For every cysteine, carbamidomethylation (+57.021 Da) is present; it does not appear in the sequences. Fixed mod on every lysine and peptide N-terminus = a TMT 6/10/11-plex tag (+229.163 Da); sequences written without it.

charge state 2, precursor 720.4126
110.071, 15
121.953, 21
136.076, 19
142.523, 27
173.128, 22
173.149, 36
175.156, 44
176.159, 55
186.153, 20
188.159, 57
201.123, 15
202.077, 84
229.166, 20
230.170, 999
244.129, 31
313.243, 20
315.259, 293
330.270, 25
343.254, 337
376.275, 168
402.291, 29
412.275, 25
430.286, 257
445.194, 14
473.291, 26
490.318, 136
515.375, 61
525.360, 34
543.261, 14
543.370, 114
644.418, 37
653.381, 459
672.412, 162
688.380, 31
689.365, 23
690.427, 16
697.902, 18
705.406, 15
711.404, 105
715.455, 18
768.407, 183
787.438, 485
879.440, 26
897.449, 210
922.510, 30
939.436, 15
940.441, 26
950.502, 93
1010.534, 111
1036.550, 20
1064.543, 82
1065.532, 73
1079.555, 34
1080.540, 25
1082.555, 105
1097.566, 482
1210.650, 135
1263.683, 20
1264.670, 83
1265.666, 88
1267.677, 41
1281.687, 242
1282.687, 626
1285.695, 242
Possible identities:
#1 ISIEDYNK | 99%
Modified residues: only the fixed ones; Molecular formula: C59[13C]8H108N12[15N]2O20; Monoisotopic mass: 1438.8073 Da; Error: +2.3 ppm; Bonds covered: 7 of 7; Neutral mass: 1438.811 Da
Fragment matches: 376.275 y1+, 490.318 y2+, 653.381 y3+, 768.407 y4+, 897.449 y5+, 1010.534 y6+, 1097.566 y7+, 343.254 b1+, 430.286 b2+, 543.370 b3+, 672.412 b4+, 787.438 b5+, 950.502 b6+, 1064.543 b7+, 473.291 y2-NH3+, 879.440 y5-H2O+, 1079.555 y7-H2O+, 1080.540 y7-NH3+, 412.275 b2-H2O+, 525.360 b3-H2O+, 315.259 a1+, 402.291 a2+, 515.375 a3+, 644.418 a4+, 922.510 a6+, 1036.550 a7+, 711.404 precursor-H2O++, 173.128 SI-CO internal, 201.123 SI internal, 445.194 SIED internal, 136.076 immonium Y, 230.170 cleaved tag

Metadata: Species sampled: Chryseobacterium sp. P567. The sample: strain: WX1; material: cells; time: 24 h; medium: doxycycline degradation medium. Protease used: trypsin. Tandem mass spectra were obtained on Orbitrap Exploris 480 by means of HCD fragmentation.